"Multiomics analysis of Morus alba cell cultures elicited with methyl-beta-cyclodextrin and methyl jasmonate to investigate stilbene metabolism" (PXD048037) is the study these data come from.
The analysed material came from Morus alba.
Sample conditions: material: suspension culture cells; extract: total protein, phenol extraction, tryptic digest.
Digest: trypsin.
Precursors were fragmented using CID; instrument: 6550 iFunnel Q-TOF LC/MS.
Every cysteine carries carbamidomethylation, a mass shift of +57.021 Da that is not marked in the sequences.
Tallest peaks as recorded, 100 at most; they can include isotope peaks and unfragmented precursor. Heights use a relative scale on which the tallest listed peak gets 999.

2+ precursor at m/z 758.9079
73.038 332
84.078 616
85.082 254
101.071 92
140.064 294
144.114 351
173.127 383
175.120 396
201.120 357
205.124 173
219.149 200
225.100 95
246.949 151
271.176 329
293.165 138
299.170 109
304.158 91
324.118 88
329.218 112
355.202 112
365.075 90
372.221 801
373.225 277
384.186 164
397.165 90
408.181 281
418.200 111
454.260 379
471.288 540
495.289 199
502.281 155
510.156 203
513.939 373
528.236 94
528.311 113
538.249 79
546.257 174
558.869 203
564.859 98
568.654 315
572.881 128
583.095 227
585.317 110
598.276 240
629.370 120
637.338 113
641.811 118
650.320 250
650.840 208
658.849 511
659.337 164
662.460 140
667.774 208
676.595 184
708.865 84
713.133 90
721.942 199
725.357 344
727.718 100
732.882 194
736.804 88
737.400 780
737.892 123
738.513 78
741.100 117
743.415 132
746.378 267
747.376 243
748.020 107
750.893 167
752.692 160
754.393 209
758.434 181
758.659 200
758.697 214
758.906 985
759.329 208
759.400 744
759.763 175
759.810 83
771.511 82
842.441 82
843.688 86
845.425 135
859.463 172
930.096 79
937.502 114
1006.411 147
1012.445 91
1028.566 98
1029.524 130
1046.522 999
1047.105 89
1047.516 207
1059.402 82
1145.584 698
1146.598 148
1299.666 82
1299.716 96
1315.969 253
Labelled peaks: 175.12 = y1 | 304.16 = y2 | 418.20 = y3 | 546.26 = y5 | 659.34 = y6 | 746.38 = y7 | 845.43 = y8 | 1046.52 = y10 | 1145.58 = y11 | 658.85 = y12++ | 201.12 = b2 | 372.22 = b3 | 471.29 = b4 | 1028.57 = b10 | 1299.67 = y12-NH3 | 650.32 = y12-NH3++ | 355.20 = b3-NH3 | 454.26 = b4-NH3 | 754.39 = b7-NH3 | 173.13 = a2 | 758.91 = p++ | 373.23 = b3 isotope | 747.38 = y7 isotope
Suggested sequence: TVK[Carbamyl]VSNVSLGANER - moderate / [Carbamyl]-TVKVSNVSLGANER - very low
From protein: Protein vip1 (L484_017758, W9RDT5); Position in protein: 15-28